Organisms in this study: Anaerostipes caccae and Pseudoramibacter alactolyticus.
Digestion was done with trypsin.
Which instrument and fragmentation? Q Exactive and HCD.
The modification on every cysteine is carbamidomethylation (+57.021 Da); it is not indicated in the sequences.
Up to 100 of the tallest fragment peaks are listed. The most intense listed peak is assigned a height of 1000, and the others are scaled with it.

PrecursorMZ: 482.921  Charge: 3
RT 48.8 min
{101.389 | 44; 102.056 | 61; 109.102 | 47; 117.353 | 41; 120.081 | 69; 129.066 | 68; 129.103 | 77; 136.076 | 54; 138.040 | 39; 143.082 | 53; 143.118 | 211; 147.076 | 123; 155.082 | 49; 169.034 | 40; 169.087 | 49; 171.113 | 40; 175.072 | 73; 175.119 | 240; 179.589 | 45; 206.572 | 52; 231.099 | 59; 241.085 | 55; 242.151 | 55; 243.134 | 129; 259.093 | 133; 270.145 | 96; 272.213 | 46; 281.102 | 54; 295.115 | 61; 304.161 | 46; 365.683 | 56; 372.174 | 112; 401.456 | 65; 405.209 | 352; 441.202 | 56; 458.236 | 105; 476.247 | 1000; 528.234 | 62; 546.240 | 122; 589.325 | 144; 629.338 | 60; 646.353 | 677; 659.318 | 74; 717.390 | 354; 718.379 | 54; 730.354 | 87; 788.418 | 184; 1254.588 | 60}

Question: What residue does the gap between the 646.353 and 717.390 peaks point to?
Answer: Gap of 71.037 observed, consistent with residue mass 71.037 for alanine (A).

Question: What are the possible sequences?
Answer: SSLEELAAGLATER (confident)

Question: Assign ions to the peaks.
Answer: [(175.119, "y1"), (304.161, "y2"), (405.209, "y3"), (476.247, "y4"), (589.325, "y5"), (646.353, "y6"), (717.390, "y7"), (788.418, "y8"), (175.072, "b2"), (546.240, "b5"), (659.318, "b6"), (730.354, "b7"), (458.236, "y4-H2O"), (270.145, "b3-H2O"), (528.234, "b5-H2O"), (147.076, "a2"), (129.066, "internal AG"), (143.082, "internal AA"), (143.118, "internal GL-CO"), (171.113, "internal GL"), (231.099, "internal TE"), (242.151, "internal AGL"), (243.134, "internal LE"), (259.093, "internal EE"), (372.174, "internal LEE"), (102.056, "Imm-E")]

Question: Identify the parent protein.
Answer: FCD domain protein (ANACAC_02862, B0MHA0, Anaerostipes caccae), residues 94 to 107.

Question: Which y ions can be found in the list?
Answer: y1, y2, y3, y4, y5, y6, y7 and y8.

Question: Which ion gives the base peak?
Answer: Identity of m/z 476.247: y4 - the last 4 residues (ATER), charge 1+.

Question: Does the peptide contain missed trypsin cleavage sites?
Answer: Zero.